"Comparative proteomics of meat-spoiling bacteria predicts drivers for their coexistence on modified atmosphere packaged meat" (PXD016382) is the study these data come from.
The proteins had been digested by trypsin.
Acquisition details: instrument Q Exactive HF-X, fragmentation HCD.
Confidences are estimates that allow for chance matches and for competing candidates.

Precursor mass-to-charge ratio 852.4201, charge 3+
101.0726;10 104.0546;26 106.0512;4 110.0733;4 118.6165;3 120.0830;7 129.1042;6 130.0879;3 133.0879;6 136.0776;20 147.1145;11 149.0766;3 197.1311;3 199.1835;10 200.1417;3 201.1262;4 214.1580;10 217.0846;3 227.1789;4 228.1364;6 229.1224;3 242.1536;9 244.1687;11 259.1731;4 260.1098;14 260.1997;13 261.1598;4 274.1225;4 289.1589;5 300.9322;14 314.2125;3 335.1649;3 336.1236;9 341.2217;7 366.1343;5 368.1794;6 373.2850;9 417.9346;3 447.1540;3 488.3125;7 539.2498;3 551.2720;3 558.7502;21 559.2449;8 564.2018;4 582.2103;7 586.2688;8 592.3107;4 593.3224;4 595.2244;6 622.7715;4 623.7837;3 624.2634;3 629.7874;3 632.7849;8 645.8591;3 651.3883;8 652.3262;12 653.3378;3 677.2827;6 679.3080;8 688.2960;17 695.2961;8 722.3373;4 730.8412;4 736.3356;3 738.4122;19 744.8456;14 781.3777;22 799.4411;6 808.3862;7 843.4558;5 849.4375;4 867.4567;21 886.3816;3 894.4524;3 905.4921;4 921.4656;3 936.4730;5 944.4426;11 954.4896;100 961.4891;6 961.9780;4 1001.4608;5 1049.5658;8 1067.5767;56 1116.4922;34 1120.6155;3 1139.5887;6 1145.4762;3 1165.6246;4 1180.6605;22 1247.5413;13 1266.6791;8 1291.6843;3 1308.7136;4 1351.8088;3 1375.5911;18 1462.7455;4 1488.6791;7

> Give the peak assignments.
147.1145	y(1)
260.1997	y(2)
373.2850	y(3)
488.3125	y(4)
738.4122	y(6)
867.4567	y(7)
954.4896	y(8)
1067.5767	y(9)
1180.6605	y(10)
1308.7136	y(11)
368.1794	b(3)
539.2498	b(5)
652.3262	b(6)
781.3777	b(7)
944.4426	b(8)
1001.4608	b(9)
1116.4922	b(10)
558.7502	b(10)++
1247.5413	b(11)
624.2634	b(11)++
1375.5911	b(12)
688.2960	b(12)++
1488.6791	b(13)
744.8456	b(13)++
129.1042	y(1)-H2O
130.0879	y(1)-NH3
849.4375	y(7)-H2O
936.4730	y(8)-H2O
1049.5658	y(9)-H2O
1291.6843	y(11)-NH3
645.8591	y(11)-H2O++
736.3356	b(13)-NH3++
199.1835	int. LI-CO
201.1262	int. IS
214.1580	int. QL-CO
217.0846	int. SE
227.1789	int. LI
229.1224	int. DI
242.1536	int. QL
260.1098	int. MQ
314.2125	int. LIS
336.1236	int. YGD
366.1343	int. SYD
101.0726	immonium Q
104.0546	immonium M
110.0733	immonium H
136.0776	immonium Y

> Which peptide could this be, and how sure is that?
MVHNGIEYGDMQLISESYDILK 99%

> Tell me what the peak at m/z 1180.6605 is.
The m/z 1180.6605 peak is y(10), meaning the last 10 residues (LISESYDILK), charge 1+.

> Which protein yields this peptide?
6-phosphogluconate dehydrogenase, decarboxylating (gndA, A0AB35FZZ9, Leuconostoc gelidum), residues 185 to 206; the same sequence is also encoded elsewhere (other genes: 2).

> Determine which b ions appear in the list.
b3, b5, b6, b7, b8, b9, b10, b11, b12 and b13.